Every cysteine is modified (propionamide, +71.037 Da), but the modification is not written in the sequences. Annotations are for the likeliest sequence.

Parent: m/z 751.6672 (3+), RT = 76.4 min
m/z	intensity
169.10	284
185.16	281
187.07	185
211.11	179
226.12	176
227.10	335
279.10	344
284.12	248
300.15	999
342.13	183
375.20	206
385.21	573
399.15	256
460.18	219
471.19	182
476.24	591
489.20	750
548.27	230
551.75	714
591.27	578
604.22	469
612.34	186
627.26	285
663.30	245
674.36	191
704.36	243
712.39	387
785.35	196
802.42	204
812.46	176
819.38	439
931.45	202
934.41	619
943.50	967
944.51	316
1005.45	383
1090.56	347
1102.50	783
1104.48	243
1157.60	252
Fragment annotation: b2 (279.10); int. DPA (284.12); int. DPE (342.13); int. DLGV (385.21); int. DPAD (399.15); y5 (476.24); int. DPEF (489.20); b5 (548.27); y11²⁺ (551.75); y6 (591.27); int. PADDLD (627.26); b6 (663.30); y7 (704.36); y8 (819.38); y9 (934.41); y10 (1005.45); y11 (1102.50)
Proposed peptide: YDLGVDPEFDPADDLDGGTNK [99%]
Modifications: none
Chemical formula: C97H141N23O39
Calculated mass: 2251.9757 Da
Matched intensity: 51%
Bond coverage: 10 of 20
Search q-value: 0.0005
Species: Bos taurus
Order taken from the database: Y1-D2, L3-V5, P7-D10, G17-K21

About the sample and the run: The specimen is from Bos taurus. The peptides come from proteins digested with trypsin. Instrument of acquisition: Q Exactive HF.